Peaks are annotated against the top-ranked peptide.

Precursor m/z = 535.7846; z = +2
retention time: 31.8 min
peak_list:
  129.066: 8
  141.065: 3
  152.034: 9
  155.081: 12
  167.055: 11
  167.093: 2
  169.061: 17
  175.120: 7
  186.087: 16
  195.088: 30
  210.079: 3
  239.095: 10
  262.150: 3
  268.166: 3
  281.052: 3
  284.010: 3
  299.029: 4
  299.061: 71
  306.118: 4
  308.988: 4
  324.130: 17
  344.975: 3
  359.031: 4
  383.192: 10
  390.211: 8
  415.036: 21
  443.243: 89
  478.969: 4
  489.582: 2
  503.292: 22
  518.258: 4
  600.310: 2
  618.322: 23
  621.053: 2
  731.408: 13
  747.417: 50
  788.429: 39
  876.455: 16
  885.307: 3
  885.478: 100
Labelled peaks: y1 at 175.120, y2 at 262.150, y3 at 390.211, y4 at 503.292, y5 at 618.322, y6 at 731.408, y7 at 788.429, y8 at 885.478, y8^2 at 443.243, b2 at 186.087, y5-H2O at 600.310, b2-NH3 at 169.061, int. PG at 155.081, int. PGL at 268.166, int. PGLD at 383.192
Suggested sequence: GQPGLDIQSR
Est. probability: 0.99
Mods: none
Precursor error: +2.8 ppm
Bonds covered: 8 of 9
Protein: Sprouty-related, EVH1 domain-containing protein 1 (SPRED1, Q7Z699)
Taxon: Homo sapiens
Observed mass: 1069.555 Da
Stretches of unproven order: G1-Q2

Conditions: Species of origin: Homo sapiens. The technique used to fragment the peptides was HCD.